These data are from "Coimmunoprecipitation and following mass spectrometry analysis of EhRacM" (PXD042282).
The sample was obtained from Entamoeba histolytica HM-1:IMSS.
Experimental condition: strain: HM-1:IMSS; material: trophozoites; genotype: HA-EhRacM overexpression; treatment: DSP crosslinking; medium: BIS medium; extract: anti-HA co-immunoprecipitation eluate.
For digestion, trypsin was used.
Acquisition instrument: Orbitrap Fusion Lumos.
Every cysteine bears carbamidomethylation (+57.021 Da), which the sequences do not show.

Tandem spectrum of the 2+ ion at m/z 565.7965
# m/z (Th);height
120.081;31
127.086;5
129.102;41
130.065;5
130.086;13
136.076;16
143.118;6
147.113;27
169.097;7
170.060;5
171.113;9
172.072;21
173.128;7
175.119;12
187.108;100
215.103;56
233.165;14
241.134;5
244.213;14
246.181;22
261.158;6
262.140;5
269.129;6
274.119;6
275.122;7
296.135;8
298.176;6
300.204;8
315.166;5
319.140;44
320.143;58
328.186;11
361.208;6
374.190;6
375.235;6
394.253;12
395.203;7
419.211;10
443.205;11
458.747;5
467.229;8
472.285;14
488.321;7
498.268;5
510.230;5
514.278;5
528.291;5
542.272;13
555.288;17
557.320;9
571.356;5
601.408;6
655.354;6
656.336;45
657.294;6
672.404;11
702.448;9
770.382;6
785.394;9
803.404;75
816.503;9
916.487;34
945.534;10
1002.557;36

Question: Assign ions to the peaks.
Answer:
187.108: a2
803.404: y7
215.103: b2
656.336: y6
129.102: y1-18
916.487: y8
120.081: immonium F
147.113: y1
555.288: y5
233.165: IF-28 internal
130.086: y1-17
443.205: FTGH internal
328.186: b3
785.394: y7-18
296.135: TGH internal
395.203: TGHV internal
770.382: b7
261.158: IF internal
361.208: y3
498.268: y4
262.140: y2
458.747: y8^2

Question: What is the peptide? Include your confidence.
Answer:
#1 DVIFTGHVDK	99%
Probably co-isolated: KGENTLISIR/2 at m/z 565.83, with y1 175.119, b3 315.166, y3 375.235, y4 488.321, y6 702.448, y8 945.534, y9 1002.557